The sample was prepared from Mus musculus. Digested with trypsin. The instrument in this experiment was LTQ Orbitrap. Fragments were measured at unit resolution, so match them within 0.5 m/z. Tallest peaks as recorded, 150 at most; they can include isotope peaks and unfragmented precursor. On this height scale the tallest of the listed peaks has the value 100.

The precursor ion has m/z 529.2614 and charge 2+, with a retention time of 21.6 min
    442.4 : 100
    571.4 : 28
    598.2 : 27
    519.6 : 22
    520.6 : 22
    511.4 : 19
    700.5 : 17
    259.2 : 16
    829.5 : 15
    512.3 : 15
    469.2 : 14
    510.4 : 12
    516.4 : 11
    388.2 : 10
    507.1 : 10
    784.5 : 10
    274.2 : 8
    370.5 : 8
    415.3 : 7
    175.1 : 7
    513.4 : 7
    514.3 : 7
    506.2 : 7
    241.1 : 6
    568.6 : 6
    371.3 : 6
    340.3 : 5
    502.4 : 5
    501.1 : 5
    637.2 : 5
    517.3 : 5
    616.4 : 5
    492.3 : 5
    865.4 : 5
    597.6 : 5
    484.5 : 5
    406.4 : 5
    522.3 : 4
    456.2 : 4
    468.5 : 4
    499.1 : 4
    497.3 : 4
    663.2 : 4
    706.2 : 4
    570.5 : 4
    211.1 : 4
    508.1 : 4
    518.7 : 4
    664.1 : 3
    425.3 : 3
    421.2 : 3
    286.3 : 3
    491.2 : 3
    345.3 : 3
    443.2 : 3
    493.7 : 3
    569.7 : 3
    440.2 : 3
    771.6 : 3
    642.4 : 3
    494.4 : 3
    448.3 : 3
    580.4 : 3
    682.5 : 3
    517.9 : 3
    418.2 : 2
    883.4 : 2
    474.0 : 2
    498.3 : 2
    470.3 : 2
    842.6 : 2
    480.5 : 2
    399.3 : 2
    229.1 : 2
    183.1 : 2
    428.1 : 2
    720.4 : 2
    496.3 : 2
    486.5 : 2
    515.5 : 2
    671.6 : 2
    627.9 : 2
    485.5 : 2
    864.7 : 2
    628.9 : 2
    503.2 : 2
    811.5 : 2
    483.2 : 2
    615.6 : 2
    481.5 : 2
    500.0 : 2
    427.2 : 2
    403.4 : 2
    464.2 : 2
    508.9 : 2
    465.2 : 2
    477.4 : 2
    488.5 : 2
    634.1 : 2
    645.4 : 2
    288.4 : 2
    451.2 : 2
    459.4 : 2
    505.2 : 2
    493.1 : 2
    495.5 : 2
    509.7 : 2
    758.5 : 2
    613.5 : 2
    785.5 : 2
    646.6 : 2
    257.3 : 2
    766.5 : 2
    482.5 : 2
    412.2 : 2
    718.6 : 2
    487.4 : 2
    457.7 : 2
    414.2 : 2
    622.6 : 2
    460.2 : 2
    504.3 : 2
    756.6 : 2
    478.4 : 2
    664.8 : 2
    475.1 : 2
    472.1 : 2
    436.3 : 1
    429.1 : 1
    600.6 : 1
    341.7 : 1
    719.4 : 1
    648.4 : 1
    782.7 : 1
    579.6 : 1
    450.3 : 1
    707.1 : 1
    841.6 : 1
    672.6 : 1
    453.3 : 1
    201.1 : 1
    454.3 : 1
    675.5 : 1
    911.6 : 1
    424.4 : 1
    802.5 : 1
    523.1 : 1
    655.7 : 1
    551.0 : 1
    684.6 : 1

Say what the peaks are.
y1 175.1
y3 345.3
y4 442.4
y5 571.4
y6 700.5
y7 829.5
b2 229.1
b5 616.4
y4-NH3 425.3
b2-H2O 211.1
b3-H2O 340.3
y4 isotope 443.2

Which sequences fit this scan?
- EVEEEPGLR (high, 90%)

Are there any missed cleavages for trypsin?
It has none.

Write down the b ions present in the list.
b2 and b5.

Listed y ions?
y1, y3, y4, y5, y6 and y7.